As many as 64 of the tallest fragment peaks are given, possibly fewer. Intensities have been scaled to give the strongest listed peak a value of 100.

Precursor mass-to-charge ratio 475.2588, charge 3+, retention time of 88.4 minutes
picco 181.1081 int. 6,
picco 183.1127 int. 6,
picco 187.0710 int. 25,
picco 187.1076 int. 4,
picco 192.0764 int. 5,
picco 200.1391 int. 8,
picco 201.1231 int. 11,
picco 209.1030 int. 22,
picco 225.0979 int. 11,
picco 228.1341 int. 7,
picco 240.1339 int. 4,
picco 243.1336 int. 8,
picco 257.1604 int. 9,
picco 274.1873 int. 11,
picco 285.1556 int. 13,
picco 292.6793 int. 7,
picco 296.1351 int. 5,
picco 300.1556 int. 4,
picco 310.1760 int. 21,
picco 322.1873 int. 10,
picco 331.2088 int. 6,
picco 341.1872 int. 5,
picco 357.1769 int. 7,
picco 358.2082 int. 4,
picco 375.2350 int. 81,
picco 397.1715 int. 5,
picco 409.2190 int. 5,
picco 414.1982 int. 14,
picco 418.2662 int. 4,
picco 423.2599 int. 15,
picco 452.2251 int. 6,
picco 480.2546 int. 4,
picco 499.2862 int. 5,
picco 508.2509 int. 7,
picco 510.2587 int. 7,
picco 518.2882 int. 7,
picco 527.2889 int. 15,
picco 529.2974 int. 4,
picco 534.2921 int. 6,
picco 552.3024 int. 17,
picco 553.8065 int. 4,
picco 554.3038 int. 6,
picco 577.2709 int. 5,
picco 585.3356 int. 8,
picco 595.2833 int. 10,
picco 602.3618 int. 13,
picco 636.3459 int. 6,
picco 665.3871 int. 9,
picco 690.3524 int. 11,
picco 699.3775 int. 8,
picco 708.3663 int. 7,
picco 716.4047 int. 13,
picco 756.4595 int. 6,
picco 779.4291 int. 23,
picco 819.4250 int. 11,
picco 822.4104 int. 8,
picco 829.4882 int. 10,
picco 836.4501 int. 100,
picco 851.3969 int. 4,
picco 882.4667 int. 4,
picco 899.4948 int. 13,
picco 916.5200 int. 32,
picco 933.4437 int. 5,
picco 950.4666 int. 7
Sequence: DALAHSLNQVTVR [99%]
PTMs: none | Elemental formula: C60H102N20O20 | Calculated mass: 1422.7579 Da | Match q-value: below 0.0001 | From protein: Penicillin-binding protein 1 (ponA, Q8KFZ4) | Observed mass: 1422.755 Da
Identified fragments:
181.1081 → int. AH-CO
183.1127 → int. SL-H2O
187.0710 → b2
200.1391 → int. LN-CO
201.1231 → int. SL
209.1030 → int. AH
225.0979 → int. HS
228.1341 → int. LN
257.1604 → y2-NH3
274.1873 → y2
292.6793 → y5-H2O^2
296.1351 → int. AHS
300.1556 → b3
322.1873 → int. LAH
358.2082 → y3-NH3
375.2350 → y3
409.2190 → int. LAHS
452.2251 → int. HSLN
480.2546 → a5
508.2509 → b5
518.2882 → y9-H2O^2
527.2889 → y9^2
553.8065 → y10-H2O^2
554.3038 → y10-NH3^2
577.2709 → b6-H2O
585.3356 → y5-NH3
595.2833 → b6
602.3618 → y5
690.3524 → b7-H2O
699.3775 → y6-NH3
708.3663 → b7
716.4047 → y6
822.4104 → b8
829.4882 → y7
899.4948 → y8-NH3
916.5200 → y8
933.4437 → b9-NH3
950.4666 → b9

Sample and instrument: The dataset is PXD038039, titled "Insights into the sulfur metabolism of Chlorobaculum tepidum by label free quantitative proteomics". The sample material stems from Chlorobaculum tepidum TLS. Experimental condition: material: whole cell lysate; time: 40 hours post incubation. For digestion, trypsin was used. Fragmentation by HCD.